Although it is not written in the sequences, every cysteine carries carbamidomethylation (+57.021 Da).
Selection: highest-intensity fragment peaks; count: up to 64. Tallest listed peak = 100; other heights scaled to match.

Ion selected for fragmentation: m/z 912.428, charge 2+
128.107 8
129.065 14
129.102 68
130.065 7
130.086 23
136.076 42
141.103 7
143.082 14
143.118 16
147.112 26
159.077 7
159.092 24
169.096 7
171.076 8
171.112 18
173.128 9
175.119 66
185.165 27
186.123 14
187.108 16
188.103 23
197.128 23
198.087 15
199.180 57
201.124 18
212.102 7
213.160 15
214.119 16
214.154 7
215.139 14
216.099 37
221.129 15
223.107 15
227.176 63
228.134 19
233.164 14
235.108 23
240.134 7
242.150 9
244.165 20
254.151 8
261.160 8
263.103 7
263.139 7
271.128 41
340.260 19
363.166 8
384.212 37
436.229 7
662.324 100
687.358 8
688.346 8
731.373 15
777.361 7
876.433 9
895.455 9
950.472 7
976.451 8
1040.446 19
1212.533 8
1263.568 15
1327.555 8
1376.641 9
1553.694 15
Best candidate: (ac)-LDILDTAGQEEFGAM(ox)R
Probability correct: 40%
Close rivals: none
Peak assignments:
| m/z | ion |
|---|---|
| 128.107 | a1 |
| 175.119 | y1 |
| 271.128 | b2 |
| 384.212 | b3 |
| 662.324 | y6-CH4SO |
| 777.361 | y14^2+ |
| 976.451 | y9-CH4SO |
| 1040.446 | y9 |
| 1212.533 | y11 |
| 1327.555 | y12 |
| 1376.641 | y13-CH4SO |

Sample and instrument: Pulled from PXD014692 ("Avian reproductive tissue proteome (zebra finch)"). organism=Taeniopygia guttata. Experimental condition: run type: fraction series; extract: RIPA buffer protein extract, SDS-PAGE in-gel tryptic digest. Proteins were proteolysed with trypsin. Fragmentation was carried out by HCD, with Q Exactive as the instrument.